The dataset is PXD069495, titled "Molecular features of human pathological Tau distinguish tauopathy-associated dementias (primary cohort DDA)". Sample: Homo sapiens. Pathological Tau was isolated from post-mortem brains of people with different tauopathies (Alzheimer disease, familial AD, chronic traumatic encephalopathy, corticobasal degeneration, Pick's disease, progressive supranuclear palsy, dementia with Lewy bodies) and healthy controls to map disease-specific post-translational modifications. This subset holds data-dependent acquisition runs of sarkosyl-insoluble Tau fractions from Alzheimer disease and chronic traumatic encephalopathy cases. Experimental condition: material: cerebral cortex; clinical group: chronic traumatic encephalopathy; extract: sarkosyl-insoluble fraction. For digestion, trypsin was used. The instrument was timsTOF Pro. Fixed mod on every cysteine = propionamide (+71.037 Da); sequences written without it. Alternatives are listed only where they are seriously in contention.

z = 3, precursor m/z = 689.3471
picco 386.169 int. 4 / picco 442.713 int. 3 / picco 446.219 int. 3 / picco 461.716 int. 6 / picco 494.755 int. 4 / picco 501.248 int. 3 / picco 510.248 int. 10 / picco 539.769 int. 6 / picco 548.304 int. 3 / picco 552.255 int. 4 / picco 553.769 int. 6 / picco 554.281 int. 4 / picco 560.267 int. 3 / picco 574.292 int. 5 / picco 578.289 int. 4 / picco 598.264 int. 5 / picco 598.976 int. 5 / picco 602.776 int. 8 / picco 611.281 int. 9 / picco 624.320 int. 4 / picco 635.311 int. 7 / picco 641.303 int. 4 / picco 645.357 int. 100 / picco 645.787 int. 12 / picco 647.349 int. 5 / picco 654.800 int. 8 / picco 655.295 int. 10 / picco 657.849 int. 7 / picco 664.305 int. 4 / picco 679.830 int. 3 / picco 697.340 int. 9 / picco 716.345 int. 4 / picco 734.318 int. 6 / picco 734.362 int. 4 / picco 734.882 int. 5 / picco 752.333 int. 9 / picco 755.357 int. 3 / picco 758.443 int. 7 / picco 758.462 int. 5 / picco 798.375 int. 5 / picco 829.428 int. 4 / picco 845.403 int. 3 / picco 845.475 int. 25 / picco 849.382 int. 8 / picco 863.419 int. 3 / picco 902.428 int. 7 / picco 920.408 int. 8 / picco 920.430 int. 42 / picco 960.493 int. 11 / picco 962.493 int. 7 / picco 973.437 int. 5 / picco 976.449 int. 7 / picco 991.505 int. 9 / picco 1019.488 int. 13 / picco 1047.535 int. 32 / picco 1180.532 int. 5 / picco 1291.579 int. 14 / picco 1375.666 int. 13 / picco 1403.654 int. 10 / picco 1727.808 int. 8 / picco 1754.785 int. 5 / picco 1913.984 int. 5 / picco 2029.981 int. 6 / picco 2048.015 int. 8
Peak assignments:
- y5, 548.304
- y6 +P, 645.357
- y7 +L, 758.443
- y8 +S, 845.475
- y9 +D, 960.493
- y10 +S, 1047.535
- y13++ +PAV, 657.849
- b8, 752.333
- b9 +P, 849.382
- b10 +A, 920.430
- b11 +V, 1019.488
- b11++, 510.248
- b12++ +S, 553.769
- b13++ +D, 611.281
- b14++ +S, 654.800
- b6-H2O, 560.267
- b8-H2O, 734.318
- b10-H2O, 902.428
- b11-H2O++, 501.248
- b13-NH3++, 602.776
- b14-NH3, 1291.579
- b14-H2O++, 645.787
- b15-H2O, 1403.654
- internal PSNS, 386.169
Suggested sequence: AGPSQHSSPAVSDSLPSNSLK
Posterior probability: 90%
Theoretical neutral mass: 2065.0076 Da
Error: +5.7 ppm
Protein: Dual specificity mitogen-activated protein kinase kinase 5 (MAP2K5, Q13163)
Position in protein: 126-146
Organism: Homo sapiens